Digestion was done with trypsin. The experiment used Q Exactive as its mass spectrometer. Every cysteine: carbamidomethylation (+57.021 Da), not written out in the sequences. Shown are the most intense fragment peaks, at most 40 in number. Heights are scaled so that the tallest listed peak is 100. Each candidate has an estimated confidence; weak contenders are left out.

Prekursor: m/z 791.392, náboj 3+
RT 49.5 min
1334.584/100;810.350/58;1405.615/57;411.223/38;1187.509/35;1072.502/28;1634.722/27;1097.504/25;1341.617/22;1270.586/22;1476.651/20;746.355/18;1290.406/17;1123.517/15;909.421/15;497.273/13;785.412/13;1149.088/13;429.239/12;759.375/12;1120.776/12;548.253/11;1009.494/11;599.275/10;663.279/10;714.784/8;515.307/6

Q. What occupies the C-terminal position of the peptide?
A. R, arginine.

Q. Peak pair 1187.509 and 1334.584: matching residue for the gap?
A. The residue matching the gap of 147.075 is phenylalanine (F), residue mass 147.068.

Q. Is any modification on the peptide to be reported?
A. Yes, namely oxidation on M18.

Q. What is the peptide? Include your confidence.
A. DILSIPVSAAAFDYVFDM(+15.99)EPR
Assignment confidence: 0.99
Lower-ranked matches: none close

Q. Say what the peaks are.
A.
411.223	b4-H2O
429.239	b4
497.273	internal-PVSAAA
548.253	y4
663.279	y5
746.355	y6-CH4SO
810.350	y6
909.421	y7
1123.517	y9-CH4SO
1187.509	y9
1270.586	y10-CH4SO
1334.584	y10
1341.617	y11-CH4SO
1405.615	y11
1476.651	y12
1634.722	y14

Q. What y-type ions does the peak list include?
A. y4, y5, y6, y7, y9, y10, y11, y12 and y14.

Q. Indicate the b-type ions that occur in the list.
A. b4.